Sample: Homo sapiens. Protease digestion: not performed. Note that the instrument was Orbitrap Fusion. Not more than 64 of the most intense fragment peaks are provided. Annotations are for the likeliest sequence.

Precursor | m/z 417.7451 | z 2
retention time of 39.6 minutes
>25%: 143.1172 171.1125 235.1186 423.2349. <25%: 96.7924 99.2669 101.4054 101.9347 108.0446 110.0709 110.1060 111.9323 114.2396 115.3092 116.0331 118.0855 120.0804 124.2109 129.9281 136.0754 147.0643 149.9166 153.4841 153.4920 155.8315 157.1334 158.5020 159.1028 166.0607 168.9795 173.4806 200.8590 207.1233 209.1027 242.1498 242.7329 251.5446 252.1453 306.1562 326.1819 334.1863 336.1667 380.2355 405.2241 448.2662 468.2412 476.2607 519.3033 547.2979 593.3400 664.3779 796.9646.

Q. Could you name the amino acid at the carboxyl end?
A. Valine, i.e. V.

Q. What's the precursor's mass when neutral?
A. (m/z − 1.00728) × 2 = 833.476 Da.

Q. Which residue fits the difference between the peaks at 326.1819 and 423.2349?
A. Subtraction gives 97.0530, which matches the residue mass of proline (P) (97.0528).

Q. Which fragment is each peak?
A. y1 +V at 118.09 | y3 +HA at 326.18 | y4 +P at 423.23 | y6 +GL at 593.34 | y7 +A at 664.38 | b2 +AV at 171.11 | b3 +A at 242.15 | y4-H2O at 405.22 | a2 at 143.12 | internal PH-CO at 207.12 | internal HA at 209.10 | internal PH at 235.12 | internal PHA at 306.16 | imm. H at 110.07

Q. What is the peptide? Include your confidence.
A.
#1 AVAGLPHAV: 0.99